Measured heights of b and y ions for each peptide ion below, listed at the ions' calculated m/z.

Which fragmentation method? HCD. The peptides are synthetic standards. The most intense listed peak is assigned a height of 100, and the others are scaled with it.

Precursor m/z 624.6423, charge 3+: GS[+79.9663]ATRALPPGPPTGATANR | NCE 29
175.119 2 y1
360.199 1 y3
394.206 10 y8^2+
417.697 10 b8^2+
442.733 86 y9^2+
461.247 4 y4
466.223 3 b9^2+
471.244 2 y10^2+
494.734 5 b10^2+
519.770 11 y11^2+
532.284 4 y5
543.261 5 b11^2+
568.296 100 y12^2+
589.305 16 y6
591.787 1 b12^2+
670.822 1 b14^2+
690.353 13 y7
737.334 26 b7
787.406 76 y8
834.387 1 b8
884.458 14 y9
941.480 16 y10
988.461 19 b10
1038.533 14 y11
1135.585 1 y12

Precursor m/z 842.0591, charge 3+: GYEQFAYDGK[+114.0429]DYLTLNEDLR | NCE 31
175.119 14 y1
221.092 30 b2
288.203 35 y2
350.135 16 b3
403.230 8 y3
478.193 7 b4
532.273 10 y4
625.262 6 b5
646.315 56 y5
696.299 8 b6
759.400 49 y6
775.894 7 y12^2+
833.408 13 y13^2+
860.447 100 y7
914.939 7 y14^2+
950.458 15 y15^2+
973.531 36 y8
1023.992 9 y16^2+
1136.595 19 y9
1251.622 22 y10

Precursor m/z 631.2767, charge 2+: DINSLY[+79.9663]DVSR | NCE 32
175.119 15 y1
229.118 27 b2
262.151 15 y2
343.161 13 b3
361.219 19 y3
416.684 9 y6^2+
430.193 7 b4
460.200 8 y7^2+
476.246 15 y4
517.221 4 y8^2+
719.276 100 y5
832.360 48 y6
919.392 71 y7
1033.435 62 y8

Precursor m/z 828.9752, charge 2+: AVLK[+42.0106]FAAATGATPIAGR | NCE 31
171.113 14 b2
175.119 4 y1
232.140 7 y2
284.197 45 b3
303.178 9 y3
454.302 24 b4
513.314 41 y5
601.371 11 b5
614.362 16 y6
672.408 13 b6
685.399 11 y7
687.380 1 y14^2+
742.421 51 y8
743.445 17 b7
814.482 5 b8
843.468 78 y9
914.505 73 y10
985.543 78 y11
1056.580 97 y12
1203.648 100 y13
1373.754 15 y14
1486.838 3 y15

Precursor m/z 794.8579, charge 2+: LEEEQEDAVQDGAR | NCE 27
175.119 11 y1
243.134 74 b2
246.156 3 y2
303.178 37 y3
372.177 35 b3
418.204 37 y4
501.219 27 b4
544.752 11 y10^2+
546.263 100 y5
609.273 4 y11^2+
629.278 21 b5
645.331 52 y6
673.795 18 y12^2+
716.369 53 y7
738.316 7 y13^2+
758.320 16 b6
831.396 91 y8
873.347 11 b7
944.384 12 b8
960.438 93 y9
1043.453 12 b9
1088.497 62 y10
1171.511 3 b10
1217.539 36 y11
1286.538 3 b11
1346.582 31 y12
1475.625 2 y13

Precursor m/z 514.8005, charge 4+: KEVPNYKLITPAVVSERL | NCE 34
132.102 17 y1
252.642 1 y4^2+
258.145 3 b2
288.203 7 y2
302.177 5 y5^2+
357.213 33 b3
417.246 11 y3
435.756 2 y8^2+
454.266 1 b4
486.280 4 y9^2+
486.779 4 b8^2+
504.278 100 y4
543.321 4 b9^2+
568.309 4 b5
590.333 2 b16^3+
593.845 13 b10^2+
603.346 75 y5
642.372 3 b11^2+
677.890 14 b12^2+
702.414 20 y6
727.424 3 b13^2+
731.372 7 b6
773.452 5 y7
859.467 2 b7
870.504 2 y8
972.551 3 b8
1085.635 2 b9
1186.683 2 b10

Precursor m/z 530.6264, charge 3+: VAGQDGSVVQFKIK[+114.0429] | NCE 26
171.113 28 b2
228.134 18 b3
261.156 21 y1
325.205 4 y4^2+
356.193 5 b4
374.240 14 y2
389.235 14 y5^2+
438.769 21 y6^2+
471.220 7 b5
502.335 26 y3
615.273 23 b7
617.843 8 y10^2+
649.403 93 y4
681.872 14 y11^2+
710.383 39 y12^2+
714.342 73 b8
745.902 30 y13^2+
777.462 100 y5
813.410 15 b9
876.530 45 y6
941.469 6 b10
975.599 7 y7
1119.652 5 y9
1234.679 5 y10

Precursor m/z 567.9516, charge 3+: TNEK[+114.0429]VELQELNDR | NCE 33
175.119 26 y1
216.098 25 b2
290.146 5 y2
345.140 10 b3
404.189 39 y3
517.273 58 y4
587.278 8 b4
646.315 100 y5
679.357 7 y10^2+
686.347 14 b5
743.878 6 y11^2+
774.374 51 y6
815.389 23 b6
887.458 23 y7
1016.501 22 y8
1115.569 15 y9

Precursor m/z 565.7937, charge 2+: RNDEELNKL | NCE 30
132.102 4 y1
260.197 38 y2
322.635 2 b5^2+
374.240 11 y3
379.177 2 b6^2+
386.178 14 b3
487.324 5 y4
500.246 5 b8^2+
515.221 15 b4
616.366 2 y5
644.263 61 b5
745.409 7 y6
757.348 91 b6
871.390 100 b7
999.485 7 b8

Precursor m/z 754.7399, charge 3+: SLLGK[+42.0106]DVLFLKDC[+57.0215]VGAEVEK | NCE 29
147.113 7 y1
201.123 60 b2
276.155 8 y2
314.207 10 b3
371.229 2 b4
375.224 7 y3
504.266 2 y4
541.334 1 b5
567.777 10 y10^2+
575.304 2 y5
624.319 6 y11^2+
632.325 15 y6
697.853 16 y12^2+
731.393 5 y7
754.395 21 y13^2+
803.929 16 y14^2+
861.443 33 y15^2+
891.424 7 y8
946.495 19 y16^2+
975.006 100 y17^2+
1006.451 15 y9
1031.548 69 y18^2+
1134.546 12 y10
1247.630 8 y11
1394.698 9 y12
1507.782 4 y13

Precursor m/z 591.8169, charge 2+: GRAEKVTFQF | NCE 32
166.086 100 y1
214.130 7 b2
294.145 32 y2
371.714 13 b7^2+
414.210 23 b4
445.248 25 b8^2+
509.277 35 b9^2+
542.305 41 b5
641.373 47 b6
742.421 31 b7
769.424 8 y6
889.489 65 b8
1017.548 6 b9

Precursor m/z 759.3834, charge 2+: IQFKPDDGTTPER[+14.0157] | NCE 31
189.135 5 y1
242.150 31 b2
389.218 10 b3
415.230 1 y3
501.230 6 y9^2+
565.278 13 y10^2+
638.812 9 y11^2+
674.347 13 y6
702.841 3 y12^2+
729.393 1 b6
789.374 7 y7
844.420 1 b7
904.401 3 y8
1001.453 100 y9
1129.548 9 y10
1276.617 16 y11

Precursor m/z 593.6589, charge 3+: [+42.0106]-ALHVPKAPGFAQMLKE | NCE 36
148.060 8 y1
227.139 2 b2
276.155 30 y2
344.711 1 b6^2+
360.191 1 y6^2+
364.198 100 b3
380.229 4 b7^2+
389.239 6 y3
428.756 1 b8^2+
457.266 1 b9^2+
463.266 69 b4
510.763 15 y9^2+
520.280 6 y4
530.801 5 b10^2+
546.281 2 y10^2+
560.319 2 b5
566.319 11 b11^2+
630.348 14 b12^2+
648.339 5 y5
658.855 5 y12^2+
688.414 1 b6
695.869 3 b13^2+
708.389 2 y13^2+
719.376 7 y6
759.451 5 b7
866.444 3 y7
923.466 8 y8
1020.518 13 y9
1091.555 4 y10
1131.631 2 b11
1259.690 1 b12
1316.703 2 y12